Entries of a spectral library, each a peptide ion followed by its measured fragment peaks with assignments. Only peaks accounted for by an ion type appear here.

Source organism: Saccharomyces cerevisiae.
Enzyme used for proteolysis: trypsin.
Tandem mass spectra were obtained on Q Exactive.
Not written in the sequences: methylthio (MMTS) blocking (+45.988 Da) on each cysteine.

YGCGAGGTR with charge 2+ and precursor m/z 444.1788
x:74.0605 rel:4 id:Imm-T
x:112.0869 rel:2 id:Imm-R-NH3
x:136.0754 rel:100 id:Imm-Y
x:158.0912 rel:3 id:y1-NH3
x:175.1185 rel:12 id:y1
x:193.0968 rel:13 id:a2
x:207.0251 rel:2 id:GC internal
x:221.0915 rel:24 id:b2
x:316.1612 rel:2 id:y3-NH3
x:333.1898 rel:4 id:y3
x:373.1801 rel:2 id:y4-NH3
x:390.2085 rel:17 id:y4
x:461.2456 rel:9 id:y5
x:518.2663 rel:23 id:y6
x:667.2620 rel:22 id:y7
x:724.2844 rel:29 id:y8
Estimated confidence: very high, 99%